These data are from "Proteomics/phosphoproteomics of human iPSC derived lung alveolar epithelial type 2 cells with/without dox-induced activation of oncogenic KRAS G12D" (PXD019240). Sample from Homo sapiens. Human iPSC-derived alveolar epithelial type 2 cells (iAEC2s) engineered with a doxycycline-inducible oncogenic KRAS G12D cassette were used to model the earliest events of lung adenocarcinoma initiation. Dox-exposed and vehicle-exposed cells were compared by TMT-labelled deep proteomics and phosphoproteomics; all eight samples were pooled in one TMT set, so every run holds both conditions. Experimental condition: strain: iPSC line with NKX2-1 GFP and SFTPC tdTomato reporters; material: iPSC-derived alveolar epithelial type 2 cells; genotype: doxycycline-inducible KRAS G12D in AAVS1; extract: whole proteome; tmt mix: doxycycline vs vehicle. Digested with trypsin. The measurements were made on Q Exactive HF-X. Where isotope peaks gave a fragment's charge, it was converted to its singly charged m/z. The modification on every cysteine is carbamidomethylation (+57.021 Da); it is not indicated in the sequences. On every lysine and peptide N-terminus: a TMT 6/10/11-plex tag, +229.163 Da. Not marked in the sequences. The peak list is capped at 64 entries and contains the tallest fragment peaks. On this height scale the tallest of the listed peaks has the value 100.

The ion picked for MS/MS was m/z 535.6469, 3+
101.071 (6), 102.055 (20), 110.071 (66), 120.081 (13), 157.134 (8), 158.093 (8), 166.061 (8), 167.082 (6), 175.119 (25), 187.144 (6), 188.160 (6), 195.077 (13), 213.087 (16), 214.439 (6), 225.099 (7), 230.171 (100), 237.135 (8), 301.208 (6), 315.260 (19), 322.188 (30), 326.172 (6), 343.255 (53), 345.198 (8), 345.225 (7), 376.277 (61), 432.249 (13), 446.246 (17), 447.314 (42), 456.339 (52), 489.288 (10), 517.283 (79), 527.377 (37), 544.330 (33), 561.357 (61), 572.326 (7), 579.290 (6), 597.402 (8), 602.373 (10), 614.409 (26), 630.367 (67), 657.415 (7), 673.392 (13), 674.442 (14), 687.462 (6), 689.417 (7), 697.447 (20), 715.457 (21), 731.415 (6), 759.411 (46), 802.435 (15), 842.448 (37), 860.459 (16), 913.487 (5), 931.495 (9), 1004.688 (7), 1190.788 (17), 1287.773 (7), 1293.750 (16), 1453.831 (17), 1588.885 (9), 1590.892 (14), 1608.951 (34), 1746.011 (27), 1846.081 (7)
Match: DTALETALNAK [secure]
Modifications: only the fixed ones; Formula: C64[13C]8H123N15[15N]2O23; Calculated mass: 1603.9187 Da; Explained intensity: 48%; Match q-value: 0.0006; Protein: SWI/SNF-related matrix-associated actin-dependent regulator of chromatin subfamily A member 4 (SMARCA4, P51532); Taxon: Homo sapiens; Precursor neutral mass: 1603.919 Da; Order not shown by the fragments: none
Explained peaks:
376.277 y1
447.314 y2
561.357 y3
674.442 y4
345.198 b1
446.246 b2
517.283 b3
630.367 b4
759.411 b5
860.459 b6
931.495 b7
544.330 y3-NH3
657.415 y4-NH3
842.448 b6-H2O
913.487 b7-H2O
489.288 a3
602.373 a4
731.415 a5
102.055 imm. E
230.171 tag ion